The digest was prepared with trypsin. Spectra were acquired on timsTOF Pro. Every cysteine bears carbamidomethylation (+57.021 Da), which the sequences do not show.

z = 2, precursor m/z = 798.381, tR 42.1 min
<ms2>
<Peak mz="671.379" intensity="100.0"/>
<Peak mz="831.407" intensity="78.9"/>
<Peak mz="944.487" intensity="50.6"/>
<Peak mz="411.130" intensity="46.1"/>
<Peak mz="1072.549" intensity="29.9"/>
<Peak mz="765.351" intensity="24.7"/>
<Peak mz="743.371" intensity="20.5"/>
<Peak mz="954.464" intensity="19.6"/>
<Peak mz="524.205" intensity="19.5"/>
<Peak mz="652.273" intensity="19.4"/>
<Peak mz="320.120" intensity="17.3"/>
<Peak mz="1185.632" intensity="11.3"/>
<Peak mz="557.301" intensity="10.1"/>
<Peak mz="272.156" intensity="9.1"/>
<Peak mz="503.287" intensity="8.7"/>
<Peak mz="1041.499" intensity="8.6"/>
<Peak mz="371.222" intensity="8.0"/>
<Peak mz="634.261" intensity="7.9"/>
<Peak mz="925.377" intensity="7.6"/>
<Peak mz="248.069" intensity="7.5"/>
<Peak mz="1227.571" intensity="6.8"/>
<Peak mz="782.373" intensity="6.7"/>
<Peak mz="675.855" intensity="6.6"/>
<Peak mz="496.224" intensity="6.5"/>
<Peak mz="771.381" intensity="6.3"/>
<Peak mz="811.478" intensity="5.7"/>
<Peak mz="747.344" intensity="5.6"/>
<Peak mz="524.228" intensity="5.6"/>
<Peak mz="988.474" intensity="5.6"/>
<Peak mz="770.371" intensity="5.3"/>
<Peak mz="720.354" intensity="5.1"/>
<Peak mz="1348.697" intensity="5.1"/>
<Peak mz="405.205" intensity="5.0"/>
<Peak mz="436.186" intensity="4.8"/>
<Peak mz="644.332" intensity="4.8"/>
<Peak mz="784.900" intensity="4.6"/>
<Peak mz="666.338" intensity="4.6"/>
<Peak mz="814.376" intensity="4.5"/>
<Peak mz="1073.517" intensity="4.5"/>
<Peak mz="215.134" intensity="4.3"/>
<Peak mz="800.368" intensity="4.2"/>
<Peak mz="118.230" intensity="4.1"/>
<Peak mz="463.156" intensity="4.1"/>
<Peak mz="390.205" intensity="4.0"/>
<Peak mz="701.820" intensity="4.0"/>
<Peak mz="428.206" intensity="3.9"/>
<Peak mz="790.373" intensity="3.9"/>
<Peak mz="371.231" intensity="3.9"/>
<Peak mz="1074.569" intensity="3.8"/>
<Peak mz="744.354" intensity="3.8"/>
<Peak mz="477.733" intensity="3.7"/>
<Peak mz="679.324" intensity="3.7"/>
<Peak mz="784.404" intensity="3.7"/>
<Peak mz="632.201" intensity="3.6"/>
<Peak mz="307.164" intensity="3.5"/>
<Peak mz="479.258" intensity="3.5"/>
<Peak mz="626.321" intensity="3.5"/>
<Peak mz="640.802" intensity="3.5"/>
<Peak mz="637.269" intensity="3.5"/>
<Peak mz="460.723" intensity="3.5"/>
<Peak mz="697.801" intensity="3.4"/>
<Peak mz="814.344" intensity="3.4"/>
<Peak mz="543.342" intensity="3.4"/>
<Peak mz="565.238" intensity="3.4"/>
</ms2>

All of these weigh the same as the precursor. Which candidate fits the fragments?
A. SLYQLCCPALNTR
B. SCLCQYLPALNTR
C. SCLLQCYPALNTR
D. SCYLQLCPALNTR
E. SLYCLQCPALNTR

Option D: SCYLQLCPALNTR.

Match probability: 0.99
Peak identities: b2+ at 248.069 | y3+ at 390.205 | b3+ at 411.130 | y4+ at 503.287 | b4+ at 524.205 | y5-NH3+ at 557.301 | CYLQ internal at 565.238 | b5-H2O+ at 634.261 | b5+ at 652.273 | y11-NH3++ at 666.338 | y6+ at 671.379 | b6-H2O+ at 747.344 | b6+ at 765.351 | y7-NH3+ at 814.376 | y7+ at 831.407 | b7+ at 925.377 | y8+ at 944.487 | y9+ at 1072.549 | y10+ at 1185.632 | y11+ at 1348.697